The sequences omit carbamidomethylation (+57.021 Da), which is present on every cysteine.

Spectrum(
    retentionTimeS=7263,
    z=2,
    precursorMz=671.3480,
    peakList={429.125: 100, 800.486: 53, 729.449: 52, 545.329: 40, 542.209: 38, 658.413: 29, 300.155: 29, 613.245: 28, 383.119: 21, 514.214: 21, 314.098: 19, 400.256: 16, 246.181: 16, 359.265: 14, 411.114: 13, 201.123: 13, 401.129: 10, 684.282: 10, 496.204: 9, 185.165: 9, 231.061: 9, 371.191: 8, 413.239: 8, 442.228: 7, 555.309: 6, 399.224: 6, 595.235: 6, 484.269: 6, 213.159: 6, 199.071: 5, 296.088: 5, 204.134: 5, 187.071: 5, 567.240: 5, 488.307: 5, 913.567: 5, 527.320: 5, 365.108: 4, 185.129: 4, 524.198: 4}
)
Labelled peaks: {"185.129": "internal LA", "185.165": "internal LV-CO", "187.071": "internal GE", "199.071": "b(2)", "213.159": "internal LV", "231.061": "internal DD", "246.181": "y(2)", "296.088": "b(3)-H2O", "300.155": "internal DLA", "314.098": "b(3)", "359.265": "y(3)", "371.191": "internal DLAA", "399.224": "internal GELV", "401.129": "a(4)", "411.114": "b(4)-H2O", "413.239": "internal LGEL", "429.125": "b(4)", "488.307": "y(4)", "514.214": "a(5)", "524.198": "b(5)-H2O", "527.320": "y(5)-H2O", "542.209": "b(5)", "545.329": "y(5)", "595.235": "b(6)-H2O", "613.245": "b(6)", "658.413": "y(6)", "684.282": "b(7)", "729.449": "y(7)", "800.486": "y(8)", "913.567": "y(9)"}
Peptide: [Gln->pyro-Glu]-QSDDLAALGELVK (confidence 0.99)
Calculated monoisotopic mass: 1340.6824 Da
Precursor error: -0.7 ppm
Bonds covered: 10 of 12
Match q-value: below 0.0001
Source protein: Isocitrate dehydrogenase [NADP] (icd, Q5LKR6)
Precursor neutral mass: 1340.681 Da
Order not fixed by the main ion series: Q1-S2, V12-K13

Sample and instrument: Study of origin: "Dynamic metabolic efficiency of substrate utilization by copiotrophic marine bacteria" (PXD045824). Organisms in this study: Alteromonas macleodii and Ruegeria pomeroyi DSS-3. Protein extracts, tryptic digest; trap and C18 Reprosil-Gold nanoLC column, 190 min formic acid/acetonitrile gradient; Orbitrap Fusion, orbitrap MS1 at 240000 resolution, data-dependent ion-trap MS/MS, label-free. Digestion enzyme: trypsin. Spectra from Orbitrap Fusion.